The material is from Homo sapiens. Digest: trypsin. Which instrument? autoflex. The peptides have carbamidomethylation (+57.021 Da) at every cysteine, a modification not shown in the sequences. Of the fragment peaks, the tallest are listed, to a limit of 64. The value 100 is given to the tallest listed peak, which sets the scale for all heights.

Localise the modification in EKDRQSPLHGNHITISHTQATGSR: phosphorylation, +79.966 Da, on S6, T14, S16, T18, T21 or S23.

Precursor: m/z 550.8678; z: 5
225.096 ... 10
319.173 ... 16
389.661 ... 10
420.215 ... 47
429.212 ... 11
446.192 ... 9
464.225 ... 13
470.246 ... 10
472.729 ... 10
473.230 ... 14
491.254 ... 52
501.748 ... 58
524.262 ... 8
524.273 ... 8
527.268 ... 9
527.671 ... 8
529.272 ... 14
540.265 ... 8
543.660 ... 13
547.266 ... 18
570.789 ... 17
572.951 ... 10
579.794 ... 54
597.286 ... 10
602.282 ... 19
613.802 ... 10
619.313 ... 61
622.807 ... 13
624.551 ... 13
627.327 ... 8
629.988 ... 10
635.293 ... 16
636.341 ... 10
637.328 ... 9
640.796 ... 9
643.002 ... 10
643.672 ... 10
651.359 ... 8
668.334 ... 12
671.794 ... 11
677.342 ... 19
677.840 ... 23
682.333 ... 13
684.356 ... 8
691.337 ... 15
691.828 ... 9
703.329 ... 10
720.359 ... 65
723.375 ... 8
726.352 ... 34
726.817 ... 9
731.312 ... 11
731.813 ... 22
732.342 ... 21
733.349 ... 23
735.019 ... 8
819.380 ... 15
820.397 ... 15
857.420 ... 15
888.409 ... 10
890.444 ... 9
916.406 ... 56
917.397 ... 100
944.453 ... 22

S6 is the site: EKDRQS[Phospho]PLHGNHITISHTQATGSR. Take y11++ at 579.794, y18+++ at 643.002 and b11++ at 671.794: this evidence fits S6 and not T14. It is S6, and not S16, that fits y11++ at 579.794, b11++ at 671.794 and y9 at 944.453. Localization to S6 is in line with y11++ at 579.794, y7 at 720.359 and y9 at 944.453; localization to T18 is not.

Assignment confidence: high, 99%
Peak identities: 225.096 = internal SH, 319.173 = y3, 420.215 = y4, 429.212 = y8++, 464.225 = y9-NH3++, 470.246 = y13+++, 472.729 = y9++, 491.254 = y5, 527.268 = y15+++, 529.272 = b4, 547.266 = precursor-H2O^5, 570.789 = y11-H2O++, 572.951 = y16+++, 579.794 = y11++, 602.282 = y6-NH3, 619.313 = y6, 622.807 = b11-H3PO4++, 627.327 = y12-H2O++, 636.341 = y12++, 643.002 = y18+++, 671.794 = b11++, 691.337 = b12-H3PO4++, 703.329 = y7-NH3, 720.359 = y7, 726.352 = b6-H3PO4, 731.312 = b12-H2O++, 731.813 = b12-NH3++, 857.420 = y8, 944.453 = y9